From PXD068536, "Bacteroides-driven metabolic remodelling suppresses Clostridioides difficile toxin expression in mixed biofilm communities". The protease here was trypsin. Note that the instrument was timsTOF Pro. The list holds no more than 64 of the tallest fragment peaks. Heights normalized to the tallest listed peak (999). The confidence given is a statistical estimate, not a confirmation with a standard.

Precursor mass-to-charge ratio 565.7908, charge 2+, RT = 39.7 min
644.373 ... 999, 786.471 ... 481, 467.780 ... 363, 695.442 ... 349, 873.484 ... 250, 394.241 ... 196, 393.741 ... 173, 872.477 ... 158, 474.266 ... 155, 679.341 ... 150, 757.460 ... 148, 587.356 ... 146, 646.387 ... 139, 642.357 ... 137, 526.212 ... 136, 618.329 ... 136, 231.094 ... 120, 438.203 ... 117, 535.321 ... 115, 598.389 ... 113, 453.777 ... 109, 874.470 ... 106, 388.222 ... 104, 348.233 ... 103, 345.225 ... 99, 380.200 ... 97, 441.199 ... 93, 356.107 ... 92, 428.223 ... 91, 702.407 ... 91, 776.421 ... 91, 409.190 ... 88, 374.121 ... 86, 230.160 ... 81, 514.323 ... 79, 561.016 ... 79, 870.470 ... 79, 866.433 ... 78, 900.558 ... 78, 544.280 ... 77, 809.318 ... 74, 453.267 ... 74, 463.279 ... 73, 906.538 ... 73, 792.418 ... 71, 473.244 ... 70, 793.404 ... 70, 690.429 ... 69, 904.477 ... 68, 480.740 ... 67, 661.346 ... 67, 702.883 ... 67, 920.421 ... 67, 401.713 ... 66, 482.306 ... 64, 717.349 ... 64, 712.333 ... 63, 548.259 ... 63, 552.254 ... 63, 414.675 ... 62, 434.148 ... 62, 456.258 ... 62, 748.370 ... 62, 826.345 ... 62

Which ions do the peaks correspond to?
231.094: a2, 345.225: y3, 356.107: b3-18, 374.121: b3, 456.258: y4-18, 474.266: y4, 526.212: b5-18, 587.356: y5, 644.373: y6, 757.460: y7, 872.477: y8

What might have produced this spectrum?
EEDLGLEGLR
Chance of being right: 0.99
Competing matches: nothing close